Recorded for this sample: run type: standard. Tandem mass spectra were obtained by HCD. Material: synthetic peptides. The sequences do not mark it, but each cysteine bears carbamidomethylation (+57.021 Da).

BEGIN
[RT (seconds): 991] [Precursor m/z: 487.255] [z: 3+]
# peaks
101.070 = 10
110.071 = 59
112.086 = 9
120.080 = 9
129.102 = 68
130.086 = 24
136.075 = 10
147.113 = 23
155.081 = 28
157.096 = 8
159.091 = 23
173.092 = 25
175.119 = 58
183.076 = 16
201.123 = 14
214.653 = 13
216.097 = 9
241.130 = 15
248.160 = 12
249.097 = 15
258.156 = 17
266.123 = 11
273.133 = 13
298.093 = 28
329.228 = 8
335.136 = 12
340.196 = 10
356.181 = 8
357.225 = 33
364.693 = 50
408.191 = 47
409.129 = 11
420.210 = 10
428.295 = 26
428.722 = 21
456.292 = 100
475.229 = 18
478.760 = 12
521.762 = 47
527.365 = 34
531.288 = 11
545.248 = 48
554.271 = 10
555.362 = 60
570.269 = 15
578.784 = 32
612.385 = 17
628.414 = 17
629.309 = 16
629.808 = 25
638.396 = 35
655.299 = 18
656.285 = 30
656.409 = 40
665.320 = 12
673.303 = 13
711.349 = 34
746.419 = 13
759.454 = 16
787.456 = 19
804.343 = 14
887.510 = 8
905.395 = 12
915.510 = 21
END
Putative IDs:
* TRVVVTMQHCTK 0.99
Modified residues: only the fixed ones | Chemical formula: C60H106N20O18S2 | Cleavages seen: 10 of 11 | Residues the ladder does not order: T1-R2
Assignments: 147.11 y1; 248.16 y2; 408.19 y3; 545.25 y4; 673.30 y5; 804.34 y6; 905.40 y7; 258.16 b2; 357.23 b3; 456.29 b4; 555.36 b5; 656.41 b6; 787.46 b7; 915.51 b8; 129.10 y1-H2O; 130.09 y1-NH3; 655.30 y5-H2O; 656.29 y5-NH3; 241.13 b2-NH3; 340.20 b3-NH3; 638.40 b6-H2O; 329.23 a3; 428.30 a4; 527.37 a5; 628.41 a6; 759.45 a7; 887.51 a8; 201.12 int(VT); 266.12 int(QH); 101.07 immonium Q; 110.07 immonium H; 112.09 immonium R-NH3